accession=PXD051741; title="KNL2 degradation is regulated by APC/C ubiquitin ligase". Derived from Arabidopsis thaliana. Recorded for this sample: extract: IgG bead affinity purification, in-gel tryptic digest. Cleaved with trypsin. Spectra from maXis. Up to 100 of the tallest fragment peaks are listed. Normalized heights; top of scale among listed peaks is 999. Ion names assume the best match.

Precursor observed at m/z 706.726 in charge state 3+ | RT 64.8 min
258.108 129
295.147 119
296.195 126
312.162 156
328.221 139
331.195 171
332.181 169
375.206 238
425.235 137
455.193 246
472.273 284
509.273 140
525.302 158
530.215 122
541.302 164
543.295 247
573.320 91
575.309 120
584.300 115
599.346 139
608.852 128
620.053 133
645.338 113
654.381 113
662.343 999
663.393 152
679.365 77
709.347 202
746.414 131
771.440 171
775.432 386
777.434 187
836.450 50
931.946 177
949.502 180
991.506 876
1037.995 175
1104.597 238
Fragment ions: y3 (375.206), y5 (575.309), y6 (662.343), y7 (775.432), y9 (991.506), y10 (1104.597), b5 (472.273), b6 (573.320), b7-H2O (654.381), internal LLT (328.221)
Candidates, best first:
#1 SSALLTVQTLLSELSSLEAR (fairly high, 90%)
PTMs: none | Monoisotopic mass: 2117.1580 Da | Neutral mass: 2117.156 Da | Residues whose order the peaks leave open: S1-L5, V7-L10, S12-E13, S16-L17, E18-R20